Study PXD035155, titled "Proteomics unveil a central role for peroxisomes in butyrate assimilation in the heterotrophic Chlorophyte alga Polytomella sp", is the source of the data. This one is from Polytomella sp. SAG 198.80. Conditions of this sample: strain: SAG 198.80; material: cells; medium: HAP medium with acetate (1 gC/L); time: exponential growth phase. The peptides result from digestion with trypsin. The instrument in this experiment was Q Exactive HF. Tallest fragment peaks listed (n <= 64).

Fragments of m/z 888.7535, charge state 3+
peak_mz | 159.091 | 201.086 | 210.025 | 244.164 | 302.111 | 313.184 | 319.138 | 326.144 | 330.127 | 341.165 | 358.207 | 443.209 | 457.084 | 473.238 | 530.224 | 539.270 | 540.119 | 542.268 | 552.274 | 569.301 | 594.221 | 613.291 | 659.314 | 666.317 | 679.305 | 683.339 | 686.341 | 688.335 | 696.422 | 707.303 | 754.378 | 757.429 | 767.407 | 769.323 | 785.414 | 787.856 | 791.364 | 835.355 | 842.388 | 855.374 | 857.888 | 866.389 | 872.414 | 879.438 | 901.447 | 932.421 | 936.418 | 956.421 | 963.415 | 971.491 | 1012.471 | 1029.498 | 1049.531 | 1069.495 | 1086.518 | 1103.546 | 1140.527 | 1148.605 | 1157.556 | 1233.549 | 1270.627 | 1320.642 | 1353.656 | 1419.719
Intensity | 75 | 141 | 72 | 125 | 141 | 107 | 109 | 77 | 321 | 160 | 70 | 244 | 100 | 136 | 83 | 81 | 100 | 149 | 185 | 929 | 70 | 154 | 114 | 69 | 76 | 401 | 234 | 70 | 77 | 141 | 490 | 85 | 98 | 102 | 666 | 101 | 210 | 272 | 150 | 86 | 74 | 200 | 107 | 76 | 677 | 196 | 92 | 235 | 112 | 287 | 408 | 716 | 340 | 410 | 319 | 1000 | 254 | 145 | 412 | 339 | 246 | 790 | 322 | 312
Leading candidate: AEELVASTPDAYM(ox)LQQFANPNNPK, secure, 99%
Modifications: oxidation on M13
Elemental formula: C116H178N30O40S
Calculated mass: 2663.2537 Da
Mass error: -5.6 ppm
Intensity explained: 41%
Bond coverage: 13 of 23
From protein: Cysteine synthase (A6XGU9)
Location: 143-166
Ions assigned:
569.301 y5
1029.498 y9
901.447 y8
754.378 y7
1157.556 y10
1012.471 y9-NH3
683.339 y6
330.127 b3
1140.527 y10-NH3
1270.627 y11
443.209 b4
932.421 y16 2+
552.274 y5-NH3
201.086 b2
707.303 internal PDAYM(ox)L
244.164 y2
326.144 internal NPN
594.221 internal PDAYM(ox)
358.207 y3
666.317 y6-NH3